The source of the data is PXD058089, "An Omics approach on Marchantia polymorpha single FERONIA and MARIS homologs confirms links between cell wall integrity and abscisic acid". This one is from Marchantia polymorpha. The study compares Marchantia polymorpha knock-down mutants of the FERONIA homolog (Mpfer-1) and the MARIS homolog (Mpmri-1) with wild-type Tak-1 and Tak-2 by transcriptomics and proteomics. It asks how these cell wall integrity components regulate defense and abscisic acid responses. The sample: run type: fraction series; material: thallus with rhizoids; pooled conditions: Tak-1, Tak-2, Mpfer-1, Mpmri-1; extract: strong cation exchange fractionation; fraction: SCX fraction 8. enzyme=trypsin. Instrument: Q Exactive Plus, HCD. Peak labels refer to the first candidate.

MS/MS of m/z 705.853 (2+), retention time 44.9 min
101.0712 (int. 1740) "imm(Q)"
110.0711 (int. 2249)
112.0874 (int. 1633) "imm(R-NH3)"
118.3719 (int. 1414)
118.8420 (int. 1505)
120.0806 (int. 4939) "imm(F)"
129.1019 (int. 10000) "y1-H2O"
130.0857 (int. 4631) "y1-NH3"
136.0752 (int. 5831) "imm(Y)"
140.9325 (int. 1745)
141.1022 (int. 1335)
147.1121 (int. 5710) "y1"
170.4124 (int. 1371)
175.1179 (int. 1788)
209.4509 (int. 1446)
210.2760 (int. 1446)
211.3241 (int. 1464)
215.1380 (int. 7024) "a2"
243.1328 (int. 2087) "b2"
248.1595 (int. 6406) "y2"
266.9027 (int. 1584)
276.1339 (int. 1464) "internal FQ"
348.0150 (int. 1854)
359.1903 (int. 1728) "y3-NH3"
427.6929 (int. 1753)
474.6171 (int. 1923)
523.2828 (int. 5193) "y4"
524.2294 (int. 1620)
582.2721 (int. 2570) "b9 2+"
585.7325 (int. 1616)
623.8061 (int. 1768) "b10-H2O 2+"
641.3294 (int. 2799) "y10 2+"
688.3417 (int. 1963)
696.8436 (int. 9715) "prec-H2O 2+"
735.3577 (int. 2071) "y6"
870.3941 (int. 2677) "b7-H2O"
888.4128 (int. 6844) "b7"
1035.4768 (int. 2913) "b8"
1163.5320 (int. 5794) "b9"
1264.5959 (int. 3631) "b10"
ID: ELYNRPDFQTK 99%
Explained intensity: 78%; Backbone bonds with an ion: 7 of 10; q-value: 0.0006; Order not fixed by the main ion series: Y3-R5, P6-D7